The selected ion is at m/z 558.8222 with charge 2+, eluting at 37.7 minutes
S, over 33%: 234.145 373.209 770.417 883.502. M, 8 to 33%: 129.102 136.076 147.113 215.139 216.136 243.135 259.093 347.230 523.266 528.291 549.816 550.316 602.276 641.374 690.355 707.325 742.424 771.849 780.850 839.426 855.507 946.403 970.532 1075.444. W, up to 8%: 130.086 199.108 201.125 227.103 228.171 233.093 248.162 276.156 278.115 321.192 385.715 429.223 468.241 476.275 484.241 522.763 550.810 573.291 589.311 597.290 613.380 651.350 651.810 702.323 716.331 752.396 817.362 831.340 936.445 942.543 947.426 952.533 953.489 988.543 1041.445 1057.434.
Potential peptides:
- RSGQVLEISK, 99%
Modifications: none
Elemental formula: C47H85N15O16
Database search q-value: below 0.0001
From protein: V-type proton ATPase subunit B 1 (vha-12, Q19626)
Residues: 64-73
Species: Caenorhabditis elegans
Fragment ions:
- 147.113: y(1)
- 234.145: y(2)
- 347.230: y(3)
- 476.275: y(4)
- 429.223: b(4)
- 528.291: b(5)
- 641.374: b(6)
- 321.192: b(6)^2+
- 770.417: b(7)
- 385.715: b(7)^2+
- 883.502: b(8)
- 970.532: b(9)
- 129.102: y(1)-H2O
- 130.086: y(1)-NH3
- 216.136: y(2)-H2O
- 952.533: b(9)-H2O
- 613.380: a(6)
- 742.424: a(7)
- 855.507: a(8)
- 942.543: a(9)
- 549.816: precursor-H2O^2+
- 550.316: precursor-NH3^2+
- 201.125: int. IS
Probable second peptide in the scan: IEEVKEEDEAEPEK/3 at m/z 558.60, with b(2) 243.135, y(2) 276.156, y(3) 373.209, y(5) 573.291, y(7) 817.362, y(8) 946.403, y(9) 1075.444

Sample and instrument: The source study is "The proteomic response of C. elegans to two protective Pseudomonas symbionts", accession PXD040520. Sample source (organism): Caenorhabditis elegans. Recorded for this sample: material: whole body; genotype: wild type; treatment: Escherichia coli OP50 (control); time: 12 h post L4 (young adult); medium: peptone-free medium plates. Protein digestion was performed with trypsin. MS2 spectra: HCD, acquired on Orbitrap Fusion Lumos.